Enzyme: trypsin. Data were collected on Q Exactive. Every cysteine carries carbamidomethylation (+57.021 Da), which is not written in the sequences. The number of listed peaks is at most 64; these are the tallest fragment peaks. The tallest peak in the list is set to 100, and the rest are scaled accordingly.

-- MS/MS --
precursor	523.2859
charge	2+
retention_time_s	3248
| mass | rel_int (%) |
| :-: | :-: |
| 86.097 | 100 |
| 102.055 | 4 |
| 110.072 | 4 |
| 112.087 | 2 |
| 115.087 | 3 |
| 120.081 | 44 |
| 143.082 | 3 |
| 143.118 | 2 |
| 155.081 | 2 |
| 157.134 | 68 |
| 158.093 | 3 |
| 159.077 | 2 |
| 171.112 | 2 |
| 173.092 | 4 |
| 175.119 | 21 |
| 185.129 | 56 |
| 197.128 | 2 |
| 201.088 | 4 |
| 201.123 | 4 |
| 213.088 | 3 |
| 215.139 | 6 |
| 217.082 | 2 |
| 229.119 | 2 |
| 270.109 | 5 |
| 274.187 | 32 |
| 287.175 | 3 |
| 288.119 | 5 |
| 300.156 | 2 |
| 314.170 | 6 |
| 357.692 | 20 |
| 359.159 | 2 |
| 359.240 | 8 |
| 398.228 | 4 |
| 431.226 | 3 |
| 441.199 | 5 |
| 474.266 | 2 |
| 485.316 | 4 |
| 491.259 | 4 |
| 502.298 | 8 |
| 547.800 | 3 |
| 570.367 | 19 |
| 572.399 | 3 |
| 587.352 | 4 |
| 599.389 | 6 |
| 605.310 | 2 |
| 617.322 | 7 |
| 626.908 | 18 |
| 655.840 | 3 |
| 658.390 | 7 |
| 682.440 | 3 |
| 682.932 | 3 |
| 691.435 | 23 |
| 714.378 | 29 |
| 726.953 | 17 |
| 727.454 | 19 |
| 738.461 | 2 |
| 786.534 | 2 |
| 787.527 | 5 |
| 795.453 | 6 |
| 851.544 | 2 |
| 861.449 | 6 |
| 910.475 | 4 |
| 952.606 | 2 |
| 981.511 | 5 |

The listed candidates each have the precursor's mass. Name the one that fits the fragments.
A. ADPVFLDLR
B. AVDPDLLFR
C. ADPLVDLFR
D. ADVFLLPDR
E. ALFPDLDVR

The answer is E, ALFPDLDVR. Matched b and y ions: 1 for A, 2 for B, 1 for C, 1 for D and 9 for E.

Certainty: 0.99
Explained peaks: immonium L/I 86.10, immonium R-NH3 112.09, immonium F 120.08, a2 157.13, y1-NH3 158.09, y1 175.12, b2 185.13, internal DL-CO 201.12, internal PD 213.09, internal DL 229.12, y2 274.19, y6++ 357.69, y7++ 431.23, internal PDLD 441.20, y4 502.30, y5 617.32, y6 714.38, y7 861.45